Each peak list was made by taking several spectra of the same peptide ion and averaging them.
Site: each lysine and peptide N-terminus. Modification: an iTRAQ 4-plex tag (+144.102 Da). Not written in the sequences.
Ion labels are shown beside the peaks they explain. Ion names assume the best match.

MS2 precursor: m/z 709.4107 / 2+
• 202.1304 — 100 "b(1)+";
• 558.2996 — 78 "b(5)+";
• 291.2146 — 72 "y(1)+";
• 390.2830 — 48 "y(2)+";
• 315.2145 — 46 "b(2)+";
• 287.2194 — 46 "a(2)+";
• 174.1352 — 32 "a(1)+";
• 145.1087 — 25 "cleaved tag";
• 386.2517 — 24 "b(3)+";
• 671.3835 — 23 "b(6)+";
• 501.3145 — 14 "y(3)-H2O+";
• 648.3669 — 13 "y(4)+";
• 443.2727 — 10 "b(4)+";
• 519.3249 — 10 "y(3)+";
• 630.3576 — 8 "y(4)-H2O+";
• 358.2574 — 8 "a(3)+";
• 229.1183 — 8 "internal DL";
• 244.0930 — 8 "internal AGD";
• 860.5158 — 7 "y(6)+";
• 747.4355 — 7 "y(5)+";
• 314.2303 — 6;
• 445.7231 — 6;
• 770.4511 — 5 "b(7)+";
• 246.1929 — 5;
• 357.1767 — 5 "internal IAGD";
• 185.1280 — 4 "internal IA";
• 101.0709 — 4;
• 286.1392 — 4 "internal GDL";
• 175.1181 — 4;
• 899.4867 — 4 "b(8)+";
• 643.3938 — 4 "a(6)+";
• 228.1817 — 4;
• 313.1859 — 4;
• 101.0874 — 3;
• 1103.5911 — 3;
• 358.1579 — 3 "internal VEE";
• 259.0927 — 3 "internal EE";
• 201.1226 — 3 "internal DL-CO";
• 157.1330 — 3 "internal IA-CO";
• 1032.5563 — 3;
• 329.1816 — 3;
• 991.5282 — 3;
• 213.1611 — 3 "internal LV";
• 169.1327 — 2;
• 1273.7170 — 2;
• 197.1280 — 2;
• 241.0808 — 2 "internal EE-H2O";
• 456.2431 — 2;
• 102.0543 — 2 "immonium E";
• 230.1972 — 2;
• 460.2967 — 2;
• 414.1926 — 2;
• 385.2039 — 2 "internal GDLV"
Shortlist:
* GIAGDLVEEVK, very high
Modified residues: only the fixed ones | Molecular formula: C57[13C]6H108N14[15N]2O20 | Monoisotopic mass: 1416.8068 Da | Intensity explained: 91% | Cleavages seen: 10 of 10 | Source protein: Phenylalanine--tRNA ligase, chloroplastic/mitochondrial (At3g58140, Q94K73) | Protein's organism: Arabidopsis thaliana | Order taken from the database: none

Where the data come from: Taxonomy: Arabidopsis thaliana. Which fragmentation method? HCD.